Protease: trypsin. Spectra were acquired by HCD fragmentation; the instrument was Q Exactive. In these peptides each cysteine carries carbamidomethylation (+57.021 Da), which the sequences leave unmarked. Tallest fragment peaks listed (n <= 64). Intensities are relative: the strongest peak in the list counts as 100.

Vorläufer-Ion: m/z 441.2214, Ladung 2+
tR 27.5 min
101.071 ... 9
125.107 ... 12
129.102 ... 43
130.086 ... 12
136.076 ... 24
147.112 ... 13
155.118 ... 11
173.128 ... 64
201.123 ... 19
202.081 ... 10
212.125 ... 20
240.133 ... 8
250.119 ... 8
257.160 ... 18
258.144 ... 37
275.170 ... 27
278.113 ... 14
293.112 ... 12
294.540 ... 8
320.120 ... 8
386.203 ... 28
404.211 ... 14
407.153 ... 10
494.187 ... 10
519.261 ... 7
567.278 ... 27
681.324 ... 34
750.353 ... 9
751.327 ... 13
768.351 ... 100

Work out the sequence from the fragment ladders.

Since the precursor at m/z 441.2214 has charge 2+, its neutral mass is 880.428 Da.

The y series goes from the C-terminus, and its starting value is water plus a proton (19.018):
y1 147.112: +128.094 = K
y2 275.170: +128.058 = Q
y3 404.211: +129.041 = E
y4 567.278: +163.067 = Y
y5 681.324: +114.046 = N
y6 768.351: +87.027 = S
Final y -> MH+: 113.08 = L/I

LSNYEQK is the matched peptide, and its calculated mass is 880.429 Da. The steps do not tell L from I, so the letters chosen there are not shown by the ladders.

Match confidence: confident
Fragment annotation: 768.351 y6 | 173.128 a2 | 129.102 y1-H2O | 258.144 y2-NH3 | 681.324 y5 | 386.203 y3-H2O | 275.170 y2 | 567.278 y4 | 136.076 imm. Y | 201.123 b2 | 257.160 y2-H2O | 278.113 int. NY | 404.211 y3 | 751.327 y6-NH3 | 147.112 y1 | 130.086 y1-NH3 | 293.112 int. YE | 494.187 int. SNYE | 407.153 int. NYE | 202.081 int. SN | 101.071 imm. Q | 250.119 int. NY-CO